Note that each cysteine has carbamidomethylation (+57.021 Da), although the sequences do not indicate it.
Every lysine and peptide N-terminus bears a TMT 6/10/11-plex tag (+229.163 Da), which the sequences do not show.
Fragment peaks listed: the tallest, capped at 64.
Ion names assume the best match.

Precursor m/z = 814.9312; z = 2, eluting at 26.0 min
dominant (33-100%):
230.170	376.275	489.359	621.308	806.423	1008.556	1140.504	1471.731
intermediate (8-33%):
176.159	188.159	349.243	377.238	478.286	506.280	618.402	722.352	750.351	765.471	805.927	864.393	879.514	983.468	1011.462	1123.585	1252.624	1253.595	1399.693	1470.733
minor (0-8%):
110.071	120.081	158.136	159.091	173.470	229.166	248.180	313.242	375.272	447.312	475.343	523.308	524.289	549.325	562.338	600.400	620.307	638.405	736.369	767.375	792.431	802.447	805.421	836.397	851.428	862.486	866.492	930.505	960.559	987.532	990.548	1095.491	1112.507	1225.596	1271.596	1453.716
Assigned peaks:
y1	376.275
y2	489.359
y3	618.402
y4	765.471
y5	879.514
y6	1008.556
y7	1123.585
y8	1252.624
b1	377.238
b2	506.280
b3	621.308
b4	750.351
b5	864.393
b6	1011.462
b7	1140.504
b8	1253.595
y5-NH3	862.486
y6-H2O	990.548
a1	349.243
a2	478.286
a4	722.352
a5	836.397
a6	983.468
a7	1112.507
a8	1225.596
parent-H2O 2+	805.927
parent-NH3 2+	806.423
immonium F	120.081
tag ion	230.170
Interpretation: FEDENFELK
Est. probability: 99%
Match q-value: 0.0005 | Order not fixed by the main ion series: none

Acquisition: Sample: Thermochaetoides thermophila. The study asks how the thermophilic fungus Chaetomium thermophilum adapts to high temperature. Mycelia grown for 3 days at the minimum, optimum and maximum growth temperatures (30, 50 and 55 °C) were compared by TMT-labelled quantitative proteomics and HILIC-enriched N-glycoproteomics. Sample conditions: strain: CGMCC 3.17990; material: mycelium; medium: CCM medium; time: 3 days growth; temperature: 30, 50 and 55 °C mixed in one TMT set; fraction: 5. For digestion, trypsin was used. Instrument: Q Exactive Plus (fragmentation by HCD).